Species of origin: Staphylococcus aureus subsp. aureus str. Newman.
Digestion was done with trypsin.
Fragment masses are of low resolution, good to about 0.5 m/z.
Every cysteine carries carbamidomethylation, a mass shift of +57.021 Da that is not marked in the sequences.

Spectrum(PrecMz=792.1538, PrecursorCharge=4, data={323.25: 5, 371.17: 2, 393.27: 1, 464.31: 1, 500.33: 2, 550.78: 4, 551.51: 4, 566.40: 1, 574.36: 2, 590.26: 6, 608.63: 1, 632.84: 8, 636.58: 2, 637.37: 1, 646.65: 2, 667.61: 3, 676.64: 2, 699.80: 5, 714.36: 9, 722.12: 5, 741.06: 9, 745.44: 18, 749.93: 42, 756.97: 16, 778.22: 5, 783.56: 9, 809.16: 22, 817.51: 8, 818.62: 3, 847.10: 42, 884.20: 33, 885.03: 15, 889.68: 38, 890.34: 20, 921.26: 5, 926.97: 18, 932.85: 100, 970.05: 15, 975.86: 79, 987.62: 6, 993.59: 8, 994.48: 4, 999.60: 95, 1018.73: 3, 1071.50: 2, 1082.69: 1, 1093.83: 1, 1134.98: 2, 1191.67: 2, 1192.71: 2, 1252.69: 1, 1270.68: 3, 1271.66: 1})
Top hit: GLAEEQNGVQLMKPIDNLDNLLDRANER
Confidence in the match: 99%
Could also be: nothing close
Theoretical neutral mass: 3164.5884 Da
Mass error: -0.7 ppm
Explained intensity: 69%
Backbone bonds with an ion: 11 of 27
Protein's organism: Staphylococcus aureus
Precursor neutral mass: 3164.586 Da
Residues the ladder does not order: G1-L2, A3-E4, G8-V9, Q10-M12, P14-D16, N17-D19, N20-D23, R24-R28
Identified fragments: 932.85 [y24+++], 999.60 [y26+++], 975.86 [b18++ or y25+++], 847.10 [y22+++], 889.68 [y23+++], 884.20 [y15++], 809.16 [y21+++], 756.97 [y19+++], 714.36 [y18+++ or a7], 993.59 [y26-H2O+++ or y26-NH3+++], 632.84 [y16+++], 590.26 [y15+++], 722.12 [y12++], 323.25 [y5++], 699.80 [b13++], 550.78 [y9++], 1270.68 [b12], 1271.66 [b12 iso1]